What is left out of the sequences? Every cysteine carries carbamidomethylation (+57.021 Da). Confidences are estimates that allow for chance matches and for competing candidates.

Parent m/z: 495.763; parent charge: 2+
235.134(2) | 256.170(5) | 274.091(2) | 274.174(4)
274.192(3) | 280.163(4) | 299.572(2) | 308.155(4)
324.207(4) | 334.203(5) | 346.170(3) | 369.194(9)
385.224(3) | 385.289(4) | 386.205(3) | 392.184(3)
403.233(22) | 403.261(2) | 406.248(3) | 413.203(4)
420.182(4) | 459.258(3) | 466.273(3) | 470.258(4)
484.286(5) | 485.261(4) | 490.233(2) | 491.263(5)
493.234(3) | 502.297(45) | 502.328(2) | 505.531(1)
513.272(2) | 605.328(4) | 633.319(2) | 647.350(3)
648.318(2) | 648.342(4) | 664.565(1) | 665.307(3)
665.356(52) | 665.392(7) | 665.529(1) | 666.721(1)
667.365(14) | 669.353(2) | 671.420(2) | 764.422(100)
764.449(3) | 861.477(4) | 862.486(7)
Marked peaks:
m/z 274.192: y2
m/z 308.155: b3-H2O
m/z 385.224: y3-H2O
m/z 386.205: y3-NH3
m/z 403.233: y3
m/z 459.258: PVYV internal
m/z 484.286: y4-H2O
m/z 485.261: y4-NH3
m/z 502.297: y4
m/z 647.350: y5-H2O
m/z 648.342: y5-NH3
m/z 665.356: y5
m/z 764.422: y6
m/z 861.477: y7
Proposed peptides:
1) EPVYVEVR	99%
Modified residues: none; Elemental formula: C45H71N11O14; Explained intensity: 66%; Cleavages seen: 6 of 7; Source protein: Zona pellucida sperm-binding protein 1 (Zp1, Q62005); Residues: 426-433; Species: Mus musculus; Precursor neutral mass: 989.511 Da; Order not fixed by the main ion series: V7-R8

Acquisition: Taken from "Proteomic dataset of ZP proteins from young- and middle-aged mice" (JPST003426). The sample was prepared from Mus musculus. Recorded for this sample: material: zona pellucida from MII oocytes. enzyme=trypsin.